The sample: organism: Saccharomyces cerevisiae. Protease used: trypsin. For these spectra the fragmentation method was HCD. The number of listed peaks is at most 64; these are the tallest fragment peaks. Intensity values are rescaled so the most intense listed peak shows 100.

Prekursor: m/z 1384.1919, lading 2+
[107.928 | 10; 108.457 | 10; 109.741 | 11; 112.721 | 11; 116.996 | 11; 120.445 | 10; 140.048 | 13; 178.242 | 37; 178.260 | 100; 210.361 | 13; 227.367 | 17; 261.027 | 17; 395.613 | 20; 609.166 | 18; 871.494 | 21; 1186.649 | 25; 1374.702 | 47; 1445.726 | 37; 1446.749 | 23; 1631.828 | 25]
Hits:
1. NYPDAPAIFFSVAGMSIDENLNLLR, 60%
Peak assignments:
[107.928 | 10 <unknown>; 108.457 | 10 <unknown>; 109.741 | 11 <unknown>; 112.721 | 11 <unknown>; 116.996 | 11 <unknown>; 120.445 | 10 <unknown>; 140.048 | 13 <unknown>; 178.242 | 37 <unknown>; 178.260 | 100 <unknown>; 210.361 | 13 <unknown>; 227.367 | 17 <unknown>; 261.027 | 17 <unknown>; 395.613 | 20 <unknown>; 609.166 | 18 <unknown>; 871.494 | 21 <y(7)>; 1186.649 | 25 <y(10)>; 1374.702 | 47 <y(12)>; 1445.726 | 37 <y(13)>; 1446.749 | 23 <unknown>; 1631.828 | 25 <y(15)>]